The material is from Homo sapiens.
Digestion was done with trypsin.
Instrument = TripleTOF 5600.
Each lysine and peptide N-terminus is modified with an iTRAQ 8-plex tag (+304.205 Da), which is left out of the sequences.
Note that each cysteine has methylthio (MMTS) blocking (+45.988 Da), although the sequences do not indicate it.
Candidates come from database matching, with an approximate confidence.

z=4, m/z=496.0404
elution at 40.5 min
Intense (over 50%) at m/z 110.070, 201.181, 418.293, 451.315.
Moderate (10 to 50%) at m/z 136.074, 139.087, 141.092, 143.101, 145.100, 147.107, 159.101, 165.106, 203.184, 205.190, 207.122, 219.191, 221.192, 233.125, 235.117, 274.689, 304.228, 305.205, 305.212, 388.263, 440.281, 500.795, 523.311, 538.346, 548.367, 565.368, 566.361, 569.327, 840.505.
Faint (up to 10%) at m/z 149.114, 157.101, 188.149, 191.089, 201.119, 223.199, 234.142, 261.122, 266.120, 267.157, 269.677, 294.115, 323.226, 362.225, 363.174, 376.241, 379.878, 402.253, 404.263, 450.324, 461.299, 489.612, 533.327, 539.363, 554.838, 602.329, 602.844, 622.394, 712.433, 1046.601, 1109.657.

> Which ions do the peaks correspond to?
y_1 451.315
b_1 418.293
imm. H 110.070
intact tag 305.212
b_2 565.368
y_2 538.346
b_4 840.505
b_3 712.433
int(QPH) 363.174
y_2²⁺ 269.677

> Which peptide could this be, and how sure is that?
LFFQPHQAGLSK
Chance of being right: 0.99

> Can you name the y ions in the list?
y1 and y2.

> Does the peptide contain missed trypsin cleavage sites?
No missed sites.

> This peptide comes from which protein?
Ubiquitin-like modifier-activating enzyme 5 (UBA5, Q9GZZ9), residues 116 to 127.